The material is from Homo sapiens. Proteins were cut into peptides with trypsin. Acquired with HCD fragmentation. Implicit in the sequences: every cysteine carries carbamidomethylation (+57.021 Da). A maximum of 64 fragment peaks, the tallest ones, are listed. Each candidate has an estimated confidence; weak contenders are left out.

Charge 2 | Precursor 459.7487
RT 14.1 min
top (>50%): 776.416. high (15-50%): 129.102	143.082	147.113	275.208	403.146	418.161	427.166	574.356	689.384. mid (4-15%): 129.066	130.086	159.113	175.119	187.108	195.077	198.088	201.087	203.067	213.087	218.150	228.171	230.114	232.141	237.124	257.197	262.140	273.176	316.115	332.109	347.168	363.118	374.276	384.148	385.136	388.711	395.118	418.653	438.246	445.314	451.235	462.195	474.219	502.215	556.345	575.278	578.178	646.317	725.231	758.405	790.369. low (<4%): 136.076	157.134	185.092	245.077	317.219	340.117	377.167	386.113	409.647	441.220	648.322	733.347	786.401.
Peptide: (+43.01)-VSDEAVKK (99%)
Modified residues: carbamylation on the N-terminus
Chemical formula: C38H67N11O15
Monoisotopic mass: 917.4818 Da
Error: +1.1 ppm
Intensity explained: 61%
Neutral mass: 917.483 Da
Labelled peaks: y1 147.11 | y2 275.21 | y3 374.28 | y4 445.31 | y5 574.36 | y6 689.38 | y7 776.42 | y7++ 388.71 | b1 143.08 | b2 230.11 | y1-H2O 129.10 | y1-NH3 130.09 | y2-H2O 257.20 | y5-H2O 556.35 | y7-H2O 758.41 | precursor-NH3++ 451.24 | int(EA) 201.09 | int(SD) 203.07 | int(VK) 228.17 | int(DE) 245.08 | int(DEA) 316.12 | int(SDE) 332.11 | int(SDEA) 403.15